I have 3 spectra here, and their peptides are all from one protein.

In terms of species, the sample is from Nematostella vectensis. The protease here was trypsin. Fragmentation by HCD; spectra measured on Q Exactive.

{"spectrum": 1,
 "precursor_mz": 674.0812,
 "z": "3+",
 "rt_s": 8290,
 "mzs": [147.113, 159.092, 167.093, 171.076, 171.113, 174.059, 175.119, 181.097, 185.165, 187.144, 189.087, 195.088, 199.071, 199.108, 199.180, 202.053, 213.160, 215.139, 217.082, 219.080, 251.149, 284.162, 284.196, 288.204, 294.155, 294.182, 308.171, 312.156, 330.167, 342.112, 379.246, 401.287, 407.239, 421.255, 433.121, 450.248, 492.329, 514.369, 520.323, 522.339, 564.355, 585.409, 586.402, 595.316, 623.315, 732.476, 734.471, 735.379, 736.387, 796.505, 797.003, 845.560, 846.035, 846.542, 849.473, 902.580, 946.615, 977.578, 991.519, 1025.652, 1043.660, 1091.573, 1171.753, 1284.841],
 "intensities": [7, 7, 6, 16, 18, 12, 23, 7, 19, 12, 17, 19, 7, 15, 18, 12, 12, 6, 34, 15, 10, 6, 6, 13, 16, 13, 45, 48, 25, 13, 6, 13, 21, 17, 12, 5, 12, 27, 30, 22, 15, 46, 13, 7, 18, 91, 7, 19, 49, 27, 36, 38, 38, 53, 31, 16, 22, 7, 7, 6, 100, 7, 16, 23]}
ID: N[Deamidated]TIVGHILKPTIFALLLR
Confidence in the match: 0.95
Fragment ions:
y_1 175.119
y_2 288.204
y_3 401.287
y_4 514.369
y_5 585.409
y_6 732.476
y_7 845.560
y_8 946.615
y_9 1043.660
y_9^2 522.339
y_10 1171.753
y_11 1284.841
y_14^2 796.505
y_15^2 846.035
y_16^2 902.580
b_2 217.082
b_3 330.167
b_6 623.315
b_6^2 312.156
b_8 849.473
b_9 977.578
y_9-H2O 1025.652
b_2-H2O 199.071
a_2 189.087
a_6 595.316
int. GH-CO 167.093
int. PT-CO 171.113
int. PT-H2O 181.097
int. IV-CO 185.165
int. TI-CO 187.144
int. GH 195.088
int. PT 199.108
int. IV 213.160
int. TI 215.139
int. HI 251.149
int. VGH 294.155
int. GHI 308.171
int. IVGH 407.239
int. GHIL 421.255
int. HILK 492.329
y_14^2 iso1 797.003
y_15^2 iso1 846.542

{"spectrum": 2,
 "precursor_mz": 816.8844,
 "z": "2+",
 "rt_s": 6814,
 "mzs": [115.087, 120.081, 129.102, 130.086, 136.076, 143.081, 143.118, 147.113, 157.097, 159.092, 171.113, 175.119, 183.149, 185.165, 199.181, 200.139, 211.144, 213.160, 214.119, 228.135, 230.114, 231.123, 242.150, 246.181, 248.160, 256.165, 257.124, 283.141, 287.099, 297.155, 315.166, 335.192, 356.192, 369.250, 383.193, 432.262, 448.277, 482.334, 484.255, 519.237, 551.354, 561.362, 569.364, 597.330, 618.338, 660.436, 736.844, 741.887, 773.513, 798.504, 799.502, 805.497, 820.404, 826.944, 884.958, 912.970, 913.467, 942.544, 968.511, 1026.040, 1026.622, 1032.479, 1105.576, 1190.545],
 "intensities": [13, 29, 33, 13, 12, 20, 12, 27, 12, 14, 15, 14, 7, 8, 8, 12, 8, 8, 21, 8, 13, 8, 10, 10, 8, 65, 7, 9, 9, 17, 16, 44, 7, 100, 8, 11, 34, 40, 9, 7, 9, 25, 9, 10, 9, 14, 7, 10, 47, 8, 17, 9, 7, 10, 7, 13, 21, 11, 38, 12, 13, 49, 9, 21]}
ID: [Carbamyl]-VATQGTPDSDWWVK
Confidence in the match: 0.85
Fragment ions:
y_1 147.113
y_2 246.181
y_3 432.262
y_4 618.338
y_6 820.404
y_8 1032.479
y_10 1190.545
b_1 143.081
b_2 214.119
b_3 315.166
y_1-H2O 129.102
y_1-NH3 130.086
y_13-H2O^2 736.844
b_3-H2O 297.155
a_1 115.087
imm(W) 159.092

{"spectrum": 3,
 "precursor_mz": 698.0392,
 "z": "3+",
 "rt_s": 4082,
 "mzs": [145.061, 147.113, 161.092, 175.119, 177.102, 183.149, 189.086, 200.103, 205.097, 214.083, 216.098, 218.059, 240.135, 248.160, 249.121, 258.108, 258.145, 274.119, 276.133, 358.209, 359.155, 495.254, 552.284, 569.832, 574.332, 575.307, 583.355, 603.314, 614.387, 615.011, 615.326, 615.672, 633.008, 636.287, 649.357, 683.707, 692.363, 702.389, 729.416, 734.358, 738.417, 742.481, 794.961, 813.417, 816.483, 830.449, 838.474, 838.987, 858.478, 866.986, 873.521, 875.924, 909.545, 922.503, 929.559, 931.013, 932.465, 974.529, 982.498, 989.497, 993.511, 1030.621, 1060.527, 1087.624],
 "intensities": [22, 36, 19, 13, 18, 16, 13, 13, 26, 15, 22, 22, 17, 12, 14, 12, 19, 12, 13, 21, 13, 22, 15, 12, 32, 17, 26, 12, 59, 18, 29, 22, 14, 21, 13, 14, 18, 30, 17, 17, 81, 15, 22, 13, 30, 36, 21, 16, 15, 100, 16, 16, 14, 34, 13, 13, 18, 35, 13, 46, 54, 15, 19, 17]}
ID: [Carbamyl]-TSQGSLPYKDVMKPLKEK
Confidence in the match: 0.85
Fragment ions:
y_1 147.113
y_5 614.387
y_6 742.481
y_7 873.521
y_9 1087.624
y_12^2 738.417
y_13^2 794.961
y_14^2 838.474
y_15^2 866.986
y_16^2 931.013
y_17^2 974.529
b_1 145.061
y_2-H2O 258.145
y_12-H2O^2 729.416
y_15-NH3^2 858.478
y_16-NH3^2 922.503
b_2-H2O 214.083
parent-NH3^3 692.363
int. PYKDV 603.314
int. PYKDVM 734.358

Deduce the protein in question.
Uncharacterized protein (NEMVEDRAFT_v1g247592, A7SV43).

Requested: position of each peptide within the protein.
VATQGTPDSDWWVK (560-573), NTIVGHILKPTIFALLLR (764-781), TSQGSLPYKDVMKPLKEK (1249-1266).

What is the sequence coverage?
Covered: 50 of 1323 residues = 4%.